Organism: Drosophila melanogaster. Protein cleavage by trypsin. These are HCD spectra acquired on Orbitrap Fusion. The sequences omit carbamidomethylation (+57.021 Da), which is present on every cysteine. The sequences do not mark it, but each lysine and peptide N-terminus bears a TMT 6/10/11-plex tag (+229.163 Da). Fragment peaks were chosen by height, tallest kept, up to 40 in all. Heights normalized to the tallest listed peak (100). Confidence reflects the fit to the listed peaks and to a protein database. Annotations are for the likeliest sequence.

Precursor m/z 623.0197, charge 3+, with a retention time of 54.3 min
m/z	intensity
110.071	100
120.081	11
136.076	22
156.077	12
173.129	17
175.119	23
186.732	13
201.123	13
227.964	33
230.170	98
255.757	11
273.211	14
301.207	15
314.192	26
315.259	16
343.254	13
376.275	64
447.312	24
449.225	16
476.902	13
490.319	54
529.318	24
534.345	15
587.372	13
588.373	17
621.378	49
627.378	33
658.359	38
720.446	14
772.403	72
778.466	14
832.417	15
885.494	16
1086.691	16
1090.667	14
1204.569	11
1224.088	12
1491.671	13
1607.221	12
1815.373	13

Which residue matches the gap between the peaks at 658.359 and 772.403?
A residue mass of 114.043, that of asparagine (N), matches the observed gap of 114.044.

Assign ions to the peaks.
376.275 = y1, 490.319 = y2, 627.378 = y3, 314.192 = y3²⁺, 301.207 = b1, 529.318 = b3, 658.359 = b4, 772.403 = b5, 885.494 = b6, 273.211 = a1, 110.071 = imm(H), 230.170 = cleaved tag

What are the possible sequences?
ADLENIQNIHNK, probability 99%